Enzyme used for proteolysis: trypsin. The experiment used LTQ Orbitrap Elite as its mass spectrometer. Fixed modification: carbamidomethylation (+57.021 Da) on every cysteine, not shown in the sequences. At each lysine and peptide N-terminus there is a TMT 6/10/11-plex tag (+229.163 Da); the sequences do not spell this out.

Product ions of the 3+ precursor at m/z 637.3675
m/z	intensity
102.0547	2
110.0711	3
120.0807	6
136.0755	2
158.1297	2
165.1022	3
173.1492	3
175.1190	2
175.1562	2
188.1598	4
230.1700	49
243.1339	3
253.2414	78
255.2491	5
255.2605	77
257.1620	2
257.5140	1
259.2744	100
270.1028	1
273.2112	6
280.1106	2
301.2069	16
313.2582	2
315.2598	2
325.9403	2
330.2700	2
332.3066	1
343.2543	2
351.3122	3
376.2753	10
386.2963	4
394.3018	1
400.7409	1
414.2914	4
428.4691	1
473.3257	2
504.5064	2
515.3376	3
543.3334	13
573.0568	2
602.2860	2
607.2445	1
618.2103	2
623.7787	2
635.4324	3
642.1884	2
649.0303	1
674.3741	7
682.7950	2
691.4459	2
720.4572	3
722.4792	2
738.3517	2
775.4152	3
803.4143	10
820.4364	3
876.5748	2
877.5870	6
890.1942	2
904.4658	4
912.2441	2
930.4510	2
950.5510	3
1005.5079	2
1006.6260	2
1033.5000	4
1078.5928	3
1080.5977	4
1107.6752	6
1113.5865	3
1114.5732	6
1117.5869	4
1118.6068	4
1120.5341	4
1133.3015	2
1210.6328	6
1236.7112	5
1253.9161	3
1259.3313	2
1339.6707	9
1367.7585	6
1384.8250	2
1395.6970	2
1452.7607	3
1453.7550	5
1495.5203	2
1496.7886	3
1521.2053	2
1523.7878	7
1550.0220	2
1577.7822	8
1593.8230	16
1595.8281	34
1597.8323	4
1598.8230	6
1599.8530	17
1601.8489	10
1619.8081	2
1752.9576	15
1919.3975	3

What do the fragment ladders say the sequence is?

The uncharged mass of the precursor at m/z 637.3675 (3+) is 1909.081 Da.

Starting from water plus a proton (19.018), the y series reads from the C-terminus:
y1 376.2753: +357.2575 = K(+229.16)
y(n) 877.5870: +501.3117 = an unread stretch
y(n) 1006.6260: +129.0390 = E
y(n) 1107.6752: +101.0492 = T
y(n) 1236.7112: +129.0360 = E
y(n) 1367.7585: +131.0473 = M
y(n) 1496.7886: +129.0301 = E
Between the last y ion and the whole peptide (MH+): 413.30 = a mass that would fit A + L/I, after taking off the terminal +229.16

b ions in order from the N-terminus, measured from a proton (1.007):
b1 301.2069: +300.1996 = A with the terminal +229.16
b2 414.2914: +113.0845 = L/I
b3 543.3334: +129.0420 = E
b4 674.3741: +131.0407 = M
b5 803.4143: +129.0402 = E
b6 904.4658: +101.0515 = T
b7 1033.5000: +129.0342 = E
b8 1120.5341: +87.0341 = S
Step from the last b ion to MH+ less water: 771.54 = an unread stretch

Joining the ladders at b 1120.5341 and y 376.2753: 414.29 = a mass that would fit G + K(+229.16)

Result: ALEMETES<414.29>K, incomplete where a mass is shown. L is written for L/I.

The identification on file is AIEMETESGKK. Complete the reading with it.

GK[TMT6plex] accounts for the 414.29 gap (calc. 414.279).
Peptide mass: 1909.080 Da (calculated).

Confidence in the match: confident
Fragment matches:
230.1700 whole tag
301.2069 b1
543.3334 b3
803.4143 b5
376.2753 y1
674.3741 b4
1107.6752 y6
273.2112 a1
877.5870 y4
1367.7585 y8
1236.7112 y7
1033.5000 b7
414.2914 b2
1120.5341 b8
904.4658 b6
386.2963 a2
515.3376 a3
1496.7886 y9
102.0547 immonium E
1006.6260 y5
1005.5079 a7